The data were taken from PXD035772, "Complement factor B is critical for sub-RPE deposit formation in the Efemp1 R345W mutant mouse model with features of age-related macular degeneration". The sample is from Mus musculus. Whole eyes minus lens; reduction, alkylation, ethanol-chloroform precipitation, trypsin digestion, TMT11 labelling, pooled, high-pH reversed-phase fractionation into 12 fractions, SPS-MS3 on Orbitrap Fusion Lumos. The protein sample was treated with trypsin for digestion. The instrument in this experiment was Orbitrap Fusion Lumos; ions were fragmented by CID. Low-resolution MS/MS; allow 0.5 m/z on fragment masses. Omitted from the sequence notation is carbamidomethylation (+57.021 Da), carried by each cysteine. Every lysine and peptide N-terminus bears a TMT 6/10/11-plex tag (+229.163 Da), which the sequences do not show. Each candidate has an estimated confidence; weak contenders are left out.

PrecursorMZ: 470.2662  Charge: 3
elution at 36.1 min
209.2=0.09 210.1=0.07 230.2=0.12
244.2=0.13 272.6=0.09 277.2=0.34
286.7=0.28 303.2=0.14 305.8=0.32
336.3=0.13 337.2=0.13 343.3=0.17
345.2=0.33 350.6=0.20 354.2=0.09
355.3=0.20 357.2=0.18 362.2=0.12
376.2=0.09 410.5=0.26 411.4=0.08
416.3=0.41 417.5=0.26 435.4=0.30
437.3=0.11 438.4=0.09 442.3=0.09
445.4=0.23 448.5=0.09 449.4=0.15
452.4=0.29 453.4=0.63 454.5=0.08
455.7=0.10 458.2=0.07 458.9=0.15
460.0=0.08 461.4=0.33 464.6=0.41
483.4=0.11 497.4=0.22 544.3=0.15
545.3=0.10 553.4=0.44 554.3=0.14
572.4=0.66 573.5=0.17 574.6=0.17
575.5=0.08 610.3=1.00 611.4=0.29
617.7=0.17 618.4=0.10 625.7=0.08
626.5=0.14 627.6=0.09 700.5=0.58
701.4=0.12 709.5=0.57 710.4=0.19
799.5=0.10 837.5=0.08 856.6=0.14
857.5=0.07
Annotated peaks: 303.2 y2 | 416.3 y3 | 553.4 y4 | 277.2 y4++ | 610.3 y5 | 305.8 y5++ | 709.5 y6 | 355.3 y6++ | 837.5 y7 | 345.2 b1 | 572.4 b3 | 700.5 b4 | 799.5 b5 | 856.6 b6 | 497.4 b7++ | 445.4 a2 | 464.6 prec-H2O+++ | 573.5 b3 M+1 | 611.4 y5 M+1 | 701.4 b4 M+1 | 710.4 y6 M+1 | 857.5 b6 M+1
Best hit: DQVQVGHLQR
Conf.: 0.99
Modifications: only the fixed ones
Error: -1.3 ppm
Matched intensity: 52%
From protein: Xin actin-binding repeat-containing protein 1 (Xirp1, O70373)
Measured neutral mass: 1407.777 Da
Order not shown by the fragments: Q2-V3, Q9-R10